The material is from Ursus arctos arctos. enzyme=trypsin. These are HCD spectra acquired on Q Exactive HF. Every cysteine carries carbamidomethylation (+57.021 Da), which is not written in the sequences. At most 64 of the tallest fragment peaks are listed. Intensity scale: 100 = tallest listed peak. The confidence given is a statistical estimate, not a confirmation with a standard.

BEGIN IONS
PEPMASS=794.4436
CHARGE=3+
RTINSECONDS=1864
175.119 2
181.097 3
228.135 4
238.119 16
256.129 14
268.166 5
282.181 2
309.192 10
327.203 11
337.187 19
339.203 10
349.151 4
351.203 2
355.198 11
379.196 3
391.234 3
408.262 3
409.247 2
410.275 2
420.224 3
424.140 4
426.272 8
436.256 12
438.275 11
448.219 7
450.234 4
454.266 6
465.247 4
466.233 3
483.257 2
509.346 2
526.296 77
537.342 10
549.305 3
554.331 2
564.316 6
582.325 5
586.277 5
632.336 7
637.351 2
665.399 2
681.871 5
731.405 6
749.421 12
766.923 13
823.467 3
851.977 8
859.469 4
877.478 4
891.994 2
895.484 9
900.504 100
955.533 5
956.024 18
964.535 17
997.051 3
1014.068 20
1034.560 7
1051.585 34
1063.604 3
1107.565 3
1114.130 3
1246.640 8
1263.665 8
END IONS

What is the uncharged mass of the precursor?
Take the m/z, subtract 1.00728, multiply what remains by 3, and you get 2380.309 Da.

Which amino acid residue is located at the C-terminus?
That is arginine (R).

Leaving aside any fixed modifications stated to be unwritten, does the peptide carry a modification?
No, nothing to report.

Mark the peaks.
ion	m/z
y(1)	175.119
a(3)	228.135
b(3)-H2O	238.119
b(3)	256.129
int PGI	268.166
a(4)	327.203
b(4)-H2O	337.187
int PGIA	339.203
b(4)	355.198
a(5)	426.272
b(5)-H2O	436.256
int PGIAV	438.275
b(5)	454.266
y(9) 2+	526.296
int PGIAVV	537.342
a(6)	554.331
b(6)-H2O	564.316
b(6)	582.325
y(5)	586.277
y(11) 2+	632.336
y(12) 2+	681.871
y(13) 2+	731.405
y(14) 2+	766.923
y(15) 2+	823.467
y(16) 2+	851.977
y(17)-NH3 2+	891.994
y(17) 2+	900.504
y(18)-H2O 2+	955.533
y(18)-NH3 2+	956.024
y(18) 2+	964.535
y(19) 2+	1014.068
y(9)-NH3	1034.560
y(9)	1051.585
y(20) 2+	1063.604
y(21) 2+	1114.130
y(11)-NH3	1246.640
y(11)	1263.665

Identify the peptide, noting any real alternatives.
GPTVVQPGIAVVPDPVLRPCPGR (99%)

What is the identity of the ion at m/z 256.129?
It is b(3) at m/z 256.129: the first 3 residues (GPT), charge 1+.

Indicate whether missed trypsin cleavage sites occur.
None were missed.